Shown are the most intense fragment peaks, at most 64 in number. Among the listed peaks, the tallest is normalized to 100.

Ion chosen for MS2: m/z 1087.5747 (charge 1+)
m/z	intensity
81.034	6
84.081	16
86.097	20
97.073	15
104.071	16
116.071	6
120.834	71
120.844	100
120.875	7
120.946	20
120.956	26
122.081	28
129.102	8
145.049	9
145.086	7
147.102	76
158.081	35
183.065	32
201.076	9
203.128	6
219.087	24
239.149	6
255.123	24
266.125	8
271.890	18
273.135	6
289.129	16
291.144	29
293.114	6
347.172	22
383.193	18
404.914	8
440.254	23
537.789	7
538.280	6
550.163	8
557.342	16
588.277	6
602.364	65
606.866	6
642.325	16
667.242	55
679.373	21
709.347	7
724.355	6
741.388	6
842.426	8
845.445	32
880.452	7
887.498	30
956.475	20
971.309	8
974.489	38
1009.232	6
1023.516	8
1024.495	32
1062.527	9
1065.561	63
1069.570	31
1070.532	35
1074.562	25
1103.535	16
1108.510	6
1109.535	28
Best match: LEQDRVQSL
Probability correct: 90%
Modifications: none
Chemical formula: C45H78N14O17
Monoisotopic mass: 1086.5669 Da
Explained intensity: 20%
Protein match: HBS1-like protein (HBS1L, Q9Y450)
Position in protein: 120-128
Residues the ladder does not order: Q3-D4, Q7-S8
Ion assignments:
602.36 y5
845.45 y7
974.49 y8
642.33 b5
741.39 b6
956.48 b8
724.36 b6-NH3
1069.57 prec-H2O
1070.53 prec-NH3
86.10 imm(L/I)

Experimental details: Sample origin: Homo sapiens. Sample conditions: strain: HMy2.C1R transfected with HLA-B*40:02; material: B lymphoblastoid cells; extract: HLA class I-bound peptides (W6/32 immunoaffinity, acid elution). The peptides were measured without protease digestion. For these measurements the instrument was Q Exactive and fragmentation was done by HCD.